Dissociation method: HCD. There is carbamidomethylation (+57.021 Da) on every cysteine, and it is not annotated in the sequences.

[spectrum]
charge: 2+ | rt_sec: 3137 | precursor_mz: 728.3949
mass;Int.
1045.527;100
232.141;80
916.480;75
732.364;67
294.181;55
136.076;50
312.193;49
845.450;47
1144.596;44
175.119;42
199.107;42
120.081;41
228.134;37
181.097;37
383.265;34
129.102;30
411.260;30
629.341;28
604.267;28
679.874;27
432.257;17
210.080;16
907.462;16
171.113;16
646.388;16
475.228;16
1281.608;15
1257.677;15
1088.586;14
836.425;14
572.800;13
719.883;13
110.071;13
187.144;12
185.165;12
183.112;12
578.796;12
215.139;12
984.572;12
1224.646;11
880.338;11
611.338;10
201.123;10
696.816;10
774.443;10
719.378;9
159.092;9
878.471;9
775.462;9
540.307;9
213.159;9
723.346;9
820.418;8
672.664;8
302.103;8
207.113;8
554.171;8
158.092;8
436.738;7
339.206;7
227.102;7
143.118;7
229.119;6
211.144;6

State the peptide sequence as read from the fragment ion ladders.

A neutral mass of 1454.775 Da follows from the precursor at m/z 728.3949 with charge 2+.

y-ion ladder, read starting at the C-terminus, from H2O plus a proton (19.018):
y1 175.119: +156.101 = R
y2 232.141: +57.022 = G
y4 475.228: +243.087 = a gap (could be D + Q, or E + N, or G + W, in either order)
y5 604.267: +129.039 = E
y6 732.364: +128.097 = K
y7 845.450: +113.086 = L/I
y8 916.480: +71.030 = A
y9 1045.527: +129.047 = E
y10 1144.596: +99.069 = V
y11 1257.677: +113.081 = L/I
From: last y ion; to: whole peptide (MH+); difference: 198.11 = a gap (could be P + T, in either order)

Take a proton (1.007) as the start and read the b series from the N-terminus:
b2 199.107: +198.100 = a gap (could be P + T, in either order)
b3 312.193: +113.086 = L/I
b4 411.260: +99.067 = V
b5 540.307: +129.047 = E
b6 611.338: +71.031 = A
b? 1224.646: +613.308 = an unresolved gap
The last b ion falls 213.13 short of MH+ minus water, which corresponds to a gap (could be G + R, or N + V, in either order)

Combined: [gap 198.100]LVEALKE[gap 243.087]GR. These steps give only the mass of each gap. Any L could be I.

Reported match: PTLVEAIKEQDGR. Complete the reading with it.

PT accounts for the 198.100 gap (calc. 198.100).
QD accounts for the 243.087 gap (calc. 243.086).
Total: 1454.773 Da calculated, 1454.775 Da from the precursor.

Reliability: 0.99
Peak assignments: {"y1": 175.119, "y2": 232.141, "y4": 475.228, "y5": 604.267, "y6": 732.364, "y7": 845.450, "y8": 916.480, "y9": 1045.527, "y10": 1144.596, "y10²⁺": 572.800, "y11": 1257.677, "y11²⁺": 629.341, "y12²⁺": 679.874, "b2": 199.107, "b3": 312.193, "b4": 411.260, "b5": 540.307, "b6": 611.338, "b11": 1224.646, "y1-NH3": 158.092, "b2-H2O": 181.097, "b3-H2O": 294.181, "a2": 171.113, "a4": 383.265, "p-H2O²⁺": 719.378, "p-NH3²⁺": 719.883, "internal LV-CO": 185.165, "internal TL-CO": 187.144, "internal VE-CO": 201.123, "internal LV": 213.159, "internal TL": 215.139, "internal VE": 229.119}